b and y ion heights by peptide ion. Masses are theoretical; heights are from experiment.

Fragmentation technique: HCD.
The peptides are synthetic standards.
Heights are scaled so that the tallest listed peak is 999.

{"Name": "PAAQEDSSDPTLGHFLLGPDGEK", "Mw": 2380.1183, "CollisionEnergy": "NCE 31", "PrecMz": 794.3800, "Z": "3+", "peaks": [[147.113, 245, "y1"], [169.097, 987, "b2"], [240.134, 548, "b3"], [333.177, 495, "y3"], [368.193, 257, "b4"], [448.204, 44, "y4"], [497.235, 167, "b5"], [545.257, 241, "y5"], [556.790, 182, "y10^2"], [585.301, 98, "y11^2"], [602.278, 662, "y6"], [612.262, 113, "b6"], [641.843, 67, "y12^2"], [692.367, 71, "y13^2"], [703.813, 113, "b14^2"], [715.362, 466, "y7"], [740.893, 999, "y14^2"], [777.347, 208, "b15^2"], [798.407, 134, "y15^2"], [828.446, 362, "y8"], [833.889, 108, "b16^2"], [885.439, 201, "y17^2"], [901.353, 447, "b9"], [942.952, 209, "y18^2"], [975.515, 408, "y9"], [1007.474, 260, "y19^2"], [1071.503, 86, "y20^2"], [1107.021, 218, "y21^2"], [1112.573, 127, "y10"], [1169.595, 355, "y11"], [1383.727, 78, "y13"], [1480.779, 184, "y14"]]}

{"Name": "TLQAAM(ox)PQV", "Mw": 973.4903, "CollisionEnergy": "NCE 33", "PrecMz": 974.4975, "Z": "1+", "peaks": [[215.139, 59, "b2"], [246.145, 95, "y2"], [343.198, 999, "y3"], [414.235, 149, "b4"], [485.272, 215, "b5"], [490.233, 163, "y4"], [561.270, 44, "y5"], [632.307, 66, "y6"]]}

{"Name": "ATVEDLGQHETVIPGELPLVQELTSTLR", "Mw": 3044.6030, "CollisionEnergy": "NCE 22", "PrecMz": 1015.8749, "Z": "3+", "peaks": [[175.119, 33, "y1"], [288.203, 18, "y2"], [389.251, 22, "y3"], [476.283, 85, "y4"], [577.330, 69, "y5"], [591.275, 37, "b11^2"], [628.864, 421, "y11^2"], [640.810, 106, "b12^2"], [685.406, 80, "y12^2"], [690.414, 35, "y6"], [697.352, 124, "b13^2"], [745.878, 17, "b14^2"], [774.389, 13, "b15^2"], [819.457, 73, "y7"], [826.965, 999, "y15^2"], [838.910, 150, "b16^2"], [883.507, 130, "y16^2"], [895.452, 221, "b17^2"], [943.978, 26, "b18^2"], [947.516, 130, "y8"], [1000.520, 38, "b19^2"], [1046.584, 69, "y9"], [1050.055, 50, "b20^2"], [1181.543, 23, "b11"], [1209.155, 16, "y22^2"], [1235.147, 19, "b23^2"], [1256.721, 516, "y11"], [1280.612, 206, "b12"], [1285.671, 27, "b24^2"], [1369.805, 46, "y12"], [1387.732, 17, "y25^2"], [1393.696, 657, "b13"], [1555.869, 21, "y14"], [1652.922, 158, "y15"], [1789.897, 67, "b17"]]}

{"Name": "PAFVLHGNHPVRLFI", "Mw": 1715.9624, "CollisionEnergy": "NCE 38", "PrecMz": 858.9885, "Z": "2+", "peaks": [[169.097, 798, "b2"], [316.166, 999, "b3"], [415.234, 438, "b4"], [548.355, 142, "y4"], [595.333, 153, "y10^2"], [744.477, 341, "y6"], [881.536, 151, "y7"], [1052.600, 302, "y9"], [1189.659, 543, "y10"], [1302.743, 276, "y11"]]}

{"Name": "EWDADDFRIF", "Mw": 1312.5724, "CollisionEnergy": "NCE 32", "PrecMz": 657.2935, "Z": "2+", "peaks": [[166.086, 302, "y1"], [279.170, 54, "y2"], [316.129, 58, "b2"], [431.156, 38, "b3"], [435.271, 155, "y3"], [582.340, 791, "y4"], [697.367, 409, "y5"], [812.394, 574, "y6"], [883.431, 591, "y7"], [998.458, 999, "y8"]]}

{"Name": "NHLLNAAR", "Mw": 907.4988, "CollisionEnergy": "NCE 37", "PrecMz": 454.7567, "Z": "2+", "peaks": [[175.119, 591, "y1"], [252.109, 764, "b2"], [365.193, 102, "b3"], [397.735, 224, "y7^2"], [431.236, 289, "y4"], [544.320, 899, "y5"], [657.404, 999, "y6"]]}

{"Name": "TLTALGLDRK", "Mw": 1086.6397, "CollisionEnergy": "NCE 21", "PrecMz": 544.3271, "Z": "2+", "peaks": [[147.113, 69, "y1"], [215.139, 411, "b2"], [303.214, 412, "y2"], [316.187, 159, "b3"], [386.737, 68, "y7^2"], [387.224, 193, "b4"], [418.241, 83, "y3"], [437.261, 999, "y8^2"], [471.274, 22, "b9^2"], [493.803, 64, "y9^2"], [500.308, 197, "b5"], [531.325, 94, "y4"], [557.329, 30, "b6"], [588.346, 855, "y5"], [670.413, 22, "b7"], [701.430, 339, "y6"], [772.468, 271, "y7"], [785.440, 256, "b8"], [873.515, 756, "y8"], [941.541, 88, "b9"]]}

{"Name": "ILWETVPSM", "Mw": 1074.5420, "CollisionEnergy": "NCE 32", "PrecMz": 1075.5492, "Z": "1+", "peaks": [[227.175, 337, "b2"], [237.090, 144, "y2"], [334.143, 999, "y3"], [413.255, 498, "b3"], [433.212, 166, "y4"], [542.297, 381, "b4"], [643.345, 263, "b5"], [742.413, 154, "b6"]]}

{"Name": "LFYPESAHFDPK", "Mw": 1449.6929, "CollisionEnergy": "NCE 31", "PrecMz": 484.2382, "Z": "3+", "peaks": [[147.113, 117, "y1"], [244.166, 999, "y2"], [261.160, 242, "b2"], [359.193, 10, "y3"], [506.261, 20, "y4"], [514.246, 139, "y9^2"], [595.777, 28, "y10^2"], [643.320, 25, "y5"], [714.357, 15, "y6"], [801.389, 74, "y7"], [930.432, 71, "y8"], [1027.484, 99, "y9"]]}

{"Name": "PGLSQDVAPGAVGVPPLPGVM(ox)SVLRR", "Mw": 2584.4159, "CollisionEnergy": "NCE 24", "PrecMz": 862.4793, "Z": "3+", "peaks": [[155.081, 99, "b2"], [175.119, 33, "y1"], [268.166, 139, "b3"], [355.198, 96, "b4"], [483.256, 105, "b5"], [515.795, 82, "y9^2"], [598.283, 218, "b6"], [620.863, 17, "y11^2"], [669.390, 419, "y12^2"], [697.352, 157, "b7"], [718.924, 17, "y13^2"], [747.435, 82, "y14^2"], [768.389, 355, "b8"], [796.969, 71, "y15^2"], [832.487, 31, "y16^2"], [860.998, 40, "y17^2"], [865.441, 15, "b9"], [909.525, 999, "y18^2"], [945.043, 451, "y19^2"], [993.500, 22, "b11"], [994.577, 161, "y20^2"], [1052.091, 164, "y21^2"], [1092.568, 27, "b12"], [1116.120, 89, "y22^2"], [1149.590, 25, "b13"], [1159.636, 112, "y23^2"], [1244.689, 27, "y25^2"], [1248.658, 74, "b14"]]}

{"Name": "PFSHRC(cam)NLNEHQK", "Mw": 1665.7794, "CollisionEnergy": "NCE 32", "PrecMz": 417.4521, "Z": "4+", "peaks": [[147.113, 280, "y1"], [206.619, 128, "y3^2"], [245.128, 297, "b2"], [275.171, 297, "y2"], [300.470, 249, "b7^3"], [332.160, 29, "b3"], [338.164, 21, "b8^3"], [376.179, 29, "b9^3"], [393.179, 171, "b6^2"], [412.230, 461, "y3"], [445.883, 322, "y10^3"], [450.201, 999, "b7^2"], [469.219, 381, "b4"], [474.893, 340, "y11^3"], [506.743, 278, "b8^2"], [507.565, 32, "b12^3"], [523.916, 318, "y12^3"], [541.273, 241, "y4"], [563.764, 248, "b9^2"], [599.791, 136, "y9^2"], [628.285, 178, "b10^2"], [668.320, 258, "y10^2"], [711.836, 323, "y11^2"], [785.371, 34, "y12^2"], [899.394, 72, "b7"]]}

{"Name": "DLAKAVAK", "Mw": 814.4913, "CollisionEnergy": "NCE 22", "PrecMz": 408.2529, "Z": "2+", "peaks": [[147.113, 325, "y1"], [218.150, 95, "y2"], [229.118, 433, "b2"], [294.197, 169, "y6^2"], [300.155, 81, "b3"], [350.739, 459, "y7^2"], [388.255, 195, "y4"], [499.287, 37, "b5"], [516.350, 180, "y5"], [587.388, 999, "y6"], [598.356, 136, "b6"], [669.393, 253, "b7"]]}